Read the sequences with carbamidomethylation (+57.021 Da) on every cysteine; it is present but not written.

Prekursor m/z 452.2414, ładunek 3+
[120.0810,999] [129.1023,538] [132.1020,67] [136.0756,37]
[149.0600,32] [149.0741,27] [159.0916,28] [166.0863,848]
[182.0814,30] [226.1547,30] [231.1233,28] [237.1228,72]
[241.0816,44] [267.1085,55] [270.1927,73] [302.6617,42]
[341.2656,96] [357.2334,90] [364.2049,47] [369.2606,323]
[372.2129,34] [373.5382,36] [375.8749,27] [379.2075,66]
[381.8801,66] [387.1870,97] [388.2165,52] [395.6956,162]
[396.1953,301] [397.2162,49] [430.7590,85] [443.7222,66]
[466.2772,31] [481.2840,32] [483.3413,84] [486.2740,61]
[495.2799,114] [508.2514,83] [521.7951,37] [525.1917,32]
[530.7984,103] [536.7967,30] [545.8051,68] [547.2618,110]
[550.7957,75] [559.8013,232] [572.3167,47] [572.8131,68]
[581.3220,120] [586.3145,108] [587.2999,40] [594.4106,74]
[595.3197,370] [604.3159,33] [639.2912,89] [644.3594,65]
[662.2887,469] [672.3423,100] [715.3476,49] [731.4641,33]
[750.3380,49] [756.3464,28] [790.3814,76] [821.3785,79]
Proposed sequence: RLVPKHEEEAF - 99%
Modifications: none
Elemental formula: C61H95N17O18
Monoisotopic mass: 1353.7041 Da
Precursor error: -1.3 ppm
Backbone bonds with an ion: 8 of 10
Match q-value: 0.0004
Organism: Homo sapiens
Order taken from the database: R1-L2, P4-K5
Marked peaks:
120.08 immonium F
166.09 y1
226.15 int(PK)
237.12 y2
267.11 int(HE)
270.19 b2
341.27 a3
357.23 b6-H2O++
369.26 b3
430.76 b7++
486.27 b8-H2O++
495.28 b8++
525.19 int(HEEE)
550.80 b9-H2O++
559.80 b9++
586.31 b10-H2O++
594.41 b5
595.32 b10++
731.46 b6
750.34 int(PKHEEE)

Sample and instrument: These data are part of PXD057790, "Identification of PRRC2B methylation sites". Taxon: Homo sapiens. Experimental condition: strain: HEK 293T; extract: chymotrypsin digest. The sample was digested using chymotrypsin. Fragmentation was carried out by HCD, with Q Exactive as the instrument.